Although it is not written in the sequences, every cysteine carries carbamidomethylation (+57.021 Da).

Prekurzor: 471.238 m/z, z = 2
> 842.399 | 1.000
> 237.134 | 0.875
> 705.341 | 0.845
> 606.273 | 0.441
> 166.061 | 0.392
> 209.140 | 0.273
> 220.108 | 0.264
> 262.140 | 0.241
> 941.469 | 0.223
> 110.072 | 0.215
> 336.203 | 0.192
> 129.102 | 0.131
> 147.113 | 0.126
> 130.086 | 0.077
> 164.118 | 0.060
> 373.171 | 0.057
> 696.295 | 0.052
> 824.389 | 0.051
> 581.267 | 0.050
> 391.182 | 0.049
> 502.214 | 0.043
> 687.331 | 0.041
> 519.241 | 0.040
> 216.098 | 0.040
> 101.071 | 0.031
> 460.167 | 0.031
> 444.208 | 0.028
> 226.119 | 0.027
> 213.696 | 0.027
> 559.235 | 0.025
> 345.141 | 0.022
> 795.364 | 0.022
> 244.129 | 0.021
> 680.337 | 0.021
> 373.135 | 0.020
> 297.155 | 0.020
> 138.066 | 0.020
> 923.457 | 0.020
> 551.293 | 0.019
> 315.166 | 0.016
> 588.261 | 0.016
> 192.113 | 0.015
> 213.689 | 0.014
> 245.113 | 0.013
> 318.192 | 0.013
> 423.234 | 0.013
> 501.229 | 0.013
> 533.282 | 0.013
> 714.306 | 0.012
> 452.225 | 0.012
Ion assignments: 101.071: Imm-Q, 110.072: Imm-H, 129.102: y1-18, 130.086: y1-17, 147.113: y1, 209.140: a2, 216.098: internal SQ, 237.134: b2, 244.129: y2-18, 245.113: y2-17, 262.140: y2, 297.155: internal VSQ-18, 315.166: internal VSQ, 318.192: b3-18, 336.203: b3, 345.141: internal SQE, 373.135: internal QED, 373.171: y3-18, 391.182: y3, 423.234: b4, 444.208: internal VSQE, 452.225: internal HVSQ, 460.167: internal SQED, 501.229: y4-18, 502.214: y4-17, 519.241: y4, 533.282: b5-18, 551.293: b5, 588.261: y5-18, 606.273: y5, 680.337: b6, 687.331: y6-18, 705.341: y6, 795.364: b7, 824.389: y7-18, 842.399: y7, 941.469: prec
Candidates, best first:
- VHVSQEDK (confidence 99%)
Modifications: none
Chemical formula: C39H64N12O15
Theoretical neutral mass: 940.4614 Da
Matched intensity: 84%
Bonds covered: 7 of 7
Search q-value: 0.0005
Source protein: Dynamin-1-like protein (DNM1L, O00429)
Residues: 68-75
Taxon: Homo sapiens
Neutral mass: 940.461 Da

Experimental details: This sample is of Homo sapiens origin. The sample: strain: U2OS; material: cell lysate pull-down (bound fraction); extract: nanotrap immunoprecipitation. Protease used: trypsin. The experiment used Q Exactive HF as its mass spectrometer. These are deconvoluted peaks, so an ion of higher charge, the precursor included, can appear at its 1+ m/z.